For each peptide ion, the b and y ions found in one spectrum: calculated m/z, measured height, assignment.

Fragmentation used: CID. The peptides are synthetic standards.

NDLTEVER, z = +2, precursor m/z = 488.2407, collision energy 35
175.1190 3 y1
230.0771 31 b2
266.6399 1 y4^2
304.1616 10 y2
317.1638 1 y5^2
343.1612 55 b3
373.7058 2 y6^2
403.2299 17 y3
431.2193 1 y7^2
444.2089 21 b4
532.2725 34 y4
573.2515 4 b5
633.3203 100 y5
672.3199 5 b6
746.4043 61 y6
801.3625 3 b7
861.4312 3 y7

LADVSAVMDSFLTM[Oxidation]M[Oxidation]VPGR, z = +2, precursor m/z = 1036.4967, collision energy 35
300.1554 1 b3
329.1932 76 y3
399.2238 2 b4
428.2616 10 y4
486.2558 3 b5
542.2699 1 y9^2
557.2930 5 b6
575.2970 15 y5
643.2994 1 y11^2
656.3614 12 b7
722.3324 27 y6
758.3538 2 y13^2
787.4019 9 b8
823.3801 55 y7
837.3884 1 y15^2
886.9226 2 y16^2
902.4288 12 b9
936.4641 29 y8
944.4361 1 y17^2
989.4608 7 b10
1083.5326 13 y9
1136.5293 8 b11
1170.5646 24 y10
1249.6133 19 b12
1285.5916 25 y11
1350.6610 6 b13
1416.6320 35 y12
1497.6964 9 b14
1515.7004 11 y13
1586.7375 5 y14
1644.7318 8 b15
1673.7695 5 y15
1743.8002 100 b16
1840.8529 2 b17
1887.8649 1 y17
1897.8744 2 b18

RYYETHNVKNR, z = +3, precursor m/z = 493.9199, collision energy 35
145.0846 1 y2^2
175.1190 8 y1
258.6663 4 y4^2
289.1619 13 y2
315.6877 12 y5^2
320.1717 1 b2
357.1663 1 b5^2
384.2172 19 y6^2
417.2568 54 y3
425.6957 60 b6^2
434.7410 100 y7^2
482.7172 86 b7^2
499.2623 2 y8^2
516.3253 43 y4
532.2514 15 b8^2
580.7940 8 y9^2
596.2989 5 b9^2
612.2776 65 b4
630.3682 66 y5
653.3204 9 b10^2
662.3256 28 y10^2
713.3253 28 b5
767.4271 3 y6
850.3842 10 b6
868.4748 1 y7
964.4272 1 b7
997.5174 1 y8

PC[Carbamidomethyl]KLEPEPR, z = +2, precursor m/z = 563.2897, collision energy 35
175.1190 5 y1
249.6372 1 y4^2
250.1385 1 b4^2
258.0907 34 b2
272.1717 84 y2
314.1585 1 y5^2
363.1862 1 b6^2
386.1856 25 b3
401.2143 2 y3
434.7480 12 y7^2
476.2339 2 b8^2
498.2671 100 y4
499.2697 52 b4
514.7633 30 y8^2
627.3097 50 y5
628.3123 65 b5
725.3651 2 b6
740.3937 71 y6
854.4077 71 b7
868.4887 52 y7
951.4604 2 b8
1028.5193 3 y8

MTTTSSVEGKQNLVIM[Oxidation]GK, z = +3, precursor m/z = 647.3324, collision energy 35
204.1343 1 y2
233.0954 7 b2
282.1647 1 y5^2
334.1431 1 b3
351.1697 1 y3
435.1908 2 b4
459.7575 2 y8^2
464.2537 15 y4
522.2228 2 b5
523.8050 4 y9^2
552.3157 8 y10^2
563.3221 28 y5
575.7740 3 b11^2
609.2549 2 b6
616.8370 11 y11^2
632.7955 7 b12^2
666.3712 8 y12^2
676.4062 4 y6
689.3376 15 b13^2
708.3232 1 b7
709.8872 12 y13^2
738.8718 8 b14^2
753.4033 16 y14^2
790.4492 4 y7
795.4138 2 b15^2
803.9271 24 y15^2
837.3658 2 b8
854.4509 100 y16^2
868.9315 1 b16^2
894.3873 1 b9
897.4423 2 b17^2
904.9747 40 y17^2
918.5077 3 y8
1022.4823 2 b10
1046.6027 2 y9
1103.6241 1 y10
1150.5409 1 b11
1232.6667 1 y11
1377.6678 1 b13
1505.7992 1 y14

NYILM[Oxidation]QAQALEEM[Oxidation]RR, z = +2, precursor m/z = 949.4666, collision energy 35
278.1135 5 b2
331.2201 4 y2
391.1976 22 b3
478.2555 30 y3
504.2816 10 b4
560.2824 5 y9^2
607.2980 54 y4
624.3117 10 y10^2
651.3171 10 b5
736.3406 9 y5
754.3714 17 y12^2
779.3756 18 b6
849.4247 32 y6
850.4128 66 b7
862.4108 24 b14^2
892.4451 31 y14^2
920.4619 100 y7
978.4713 9 b8
1048.5204 9 y8
1049.5084 21 b9
1119.5575 21 y9
1162.5925 23 b10
1247.6161 9 y10
1291.6351 23 b11
1394.6515 2 y11
1420.6777 20 b12
1507.7356 4 y12
1567.7131 6 b13
1620.8196 2 y13
1723.8142 16 b14
1783.8829 1 y14

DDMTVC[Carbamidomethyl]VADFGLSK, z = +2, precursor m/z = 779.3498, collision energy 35
231.0612 1 b2
234.1448 2 y2
347.2289 2 y3
362.1017 2 b3
369.1951 1 y7^2
404.2504 7 y4
463.1493 9 b4
498.7446 2 y9^2
548.2788 1 y10^2
551.3188 16 y5
562.2177 11 b5
598.8026 3 y11^2
664.3229 20 y12^2
666.3457 37 y6
722.2484 6 b6
737.3828 35 y7
821.3168 11 b7
836.4512 15 y8
892.3539 11 b8
996.4819 100 y9
1007.3809 6 b9
1095.5503 25 y10
1154.4492 7 b10
1196.5980 13 y11
1211.4707 4 b11
1324.5548 8 b12
1327.6384 1 y12
1411.5868 3 b13
1442.6654 1 y13

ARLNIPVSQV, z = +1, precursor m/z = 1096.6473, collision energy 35
333.1768 5 y3
341.2296 6 b3
432.2453 1 y4
455.2725 24 b4
529.2980 100 y5
568.3566 21 b5
642.3821 11 y6
665.4093 1 b6
756.4250 1 y7
764.4777 12 b7
851.5098 21 b8
869.5091 10 y8
979.5684 54 b9
1025.6102 24 y9

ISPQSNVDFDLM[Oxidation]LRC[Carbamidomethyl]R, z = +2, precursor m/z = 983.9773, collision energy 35
298.1761 1 b3
335.1496 3 y2
491.2507 2 y3
513.2667 2 b5
563.7784 21 y8^2
604.3348 2 y4
621.2919 2 y9^2
627.3097 4 b6
670.8261 3 y10^2
726.3781 15 b7
727.8476 5 y11^2
751.3702 4 y5
771.3636 3 y12^2
835.3929 6 y13^2
841.4050 46 b8
864.4542 100 y6
883.9193 28 y14^2
927.4353 6 y15^2
988.4734 4 b9
1103.5004 54 b10
1126.5496 90 y8
1216.5845 1 b11
1241.5765 4 y9
1340.6449 1 y10
1363.6199 1 b12
1454.6879 1 y11
1476.7039 1 b13
1541.7198 1 y12
1632.8051 3 b14
1669.7784 1 y13
1766.8313 1 y14
1792.8357 5 b15

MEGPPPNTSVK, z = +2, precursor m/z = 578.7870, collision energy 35
246.1812 1 y2
261.0904 27 b2
318.1118 12 b3
323.1819 1 y6^2
333.2133 2 y3
371.7083 4 y7^2
415.1646 3 b4
420.2347 29 y8^2
434.2609 3 y4
448.7455 59 y9^2
512.2173 2 b5
513.2667 7 y10^2
548.3038 1 y5
609.2701 1 b6
645.3566 10 y6
723.3130 1 b7
742.4094 30 y7
824.3607 1 b8
839.4622 24 y8
896.4836 100 y9
911.3928 1 b9
1010.4612 5 b10
1025.5262 4 y10

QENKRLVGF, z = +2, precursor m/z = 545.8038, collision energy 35
166.0863 10 y1
223.1077 19 y2
258.1085 10 b2
296.1843 2 y5^2
322.1761 9 y3
360.2318 4 y6^2
372.1514 6 b3
385.2194 4 b6^2
417.2532 49 y7^2
434.7536 41 b7^2
463.2643 100 b8^2
481.7745 28 y8^2
500.2463 13 b4
591.3613 36 y5
656.3475 6 b5
719.4563 11 y6
769.4315 9 b6
833.4992 40 y7
868.4999 3 b7
925.5214 8 b8
962.5418 7 y8

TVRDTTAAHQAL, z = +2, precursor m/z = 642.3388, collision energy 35
201.1234 1 b2
203.1390 1 y2
331.1976 3 y3
356.1928 1 y7^2
357.2245 1 b3
373.1956 1 b7^2
464.2302 1 y9^2
468.2565 9 y4
472.2514 3 b4
477.2436 14 b9^2
539.2936 4 y5
541.2729 100 b10^2
573.2991 1 b5
576.7914 89 b11^2
591.8149 1 y11^2
610.3307 3 y6
674.3468 2 b6
711.3784 1 y7
745.3839 7 b7
812.4261 2 y8
816.4210 22 b8
927.4531 1 y9
953.4799 22 b9
1081.5385 1 b10
1083.5542 1 y10
1152.5756 1 b11